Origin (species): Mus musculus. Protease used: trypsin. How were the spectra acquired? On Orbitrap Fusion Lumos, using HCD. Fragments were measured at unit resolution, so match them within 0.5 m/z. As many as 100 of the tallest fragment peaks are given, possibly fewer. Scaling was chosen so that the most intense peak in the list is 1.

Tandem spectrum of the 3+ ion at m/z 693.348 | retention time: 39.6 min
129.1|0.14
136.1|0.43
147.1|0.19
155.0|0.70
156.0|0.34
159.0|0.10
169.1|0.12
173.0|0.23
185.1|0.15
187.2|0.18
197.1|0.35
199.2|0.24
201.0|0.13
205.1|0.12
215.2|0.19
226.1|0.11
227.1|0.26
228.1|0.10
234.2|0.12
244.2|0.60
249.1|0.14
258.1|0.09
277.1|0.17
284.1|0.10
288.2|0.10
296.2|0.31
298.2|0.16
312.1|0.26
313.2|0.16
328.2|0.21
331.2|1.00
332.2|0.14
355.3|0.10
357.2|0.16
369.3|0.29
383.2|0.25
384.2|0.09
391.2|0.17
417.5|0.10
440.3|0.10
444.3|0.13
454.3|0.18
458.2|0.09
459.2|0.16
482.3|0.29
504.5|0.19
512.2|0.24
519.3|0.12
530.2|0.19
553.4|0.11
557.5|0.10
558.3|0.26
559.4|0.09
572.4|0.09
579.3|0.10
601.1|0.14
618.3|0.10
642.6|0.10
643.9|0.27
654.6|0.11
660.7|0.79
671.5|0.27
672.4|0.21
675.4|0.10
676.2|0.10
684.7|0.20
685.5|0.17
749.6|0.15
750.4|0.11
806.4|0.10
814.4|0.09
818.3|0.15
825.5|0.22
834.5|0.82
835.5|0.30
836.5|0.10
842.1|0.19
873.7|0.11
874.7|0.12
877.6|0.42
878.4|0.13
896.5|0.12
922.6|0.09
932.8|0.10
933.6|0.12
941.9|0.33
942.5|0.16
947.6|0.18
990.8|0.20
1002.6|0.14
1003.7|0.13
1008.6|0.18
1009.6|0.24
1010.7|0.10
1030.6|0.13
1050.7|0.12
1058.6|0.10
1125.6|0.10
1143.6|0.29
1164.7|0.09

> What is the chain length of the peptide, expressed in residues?
19 residues in total.

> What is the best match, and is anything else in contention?
LTVPDDMAANCIYLNIPSK
Certainty: secure

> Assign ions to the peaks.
{"y1": 147.1, "y2": 234.2, "y3": 331.2, "y4": 444.3, "y5": 558.3, "y6": 671.5, "y7": 834.5, "y8": 947.6, "y9": 1050.7, "y10": 1164.7, "y11++": 618.3, "y17++": 932.8, "b2": 215.2, "y1-H2O": 129.1, "b2-H2O": 197.1, "b3-H2O": 296.2, "a2": 187.2, "imm Y": 136.1, "y5 iso1": 559.4, "y7 iso1": 835.5}

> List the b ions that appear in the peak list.
b2.

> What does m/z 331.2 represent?
The peak at m/z 331.2 is assigned to y3, which represents the last 3 residues (PSK), charge 1+.

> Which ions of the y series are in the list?
y1, y2, y3, y4, y5, y6, y7, y8, y9, y10, y11 and y17.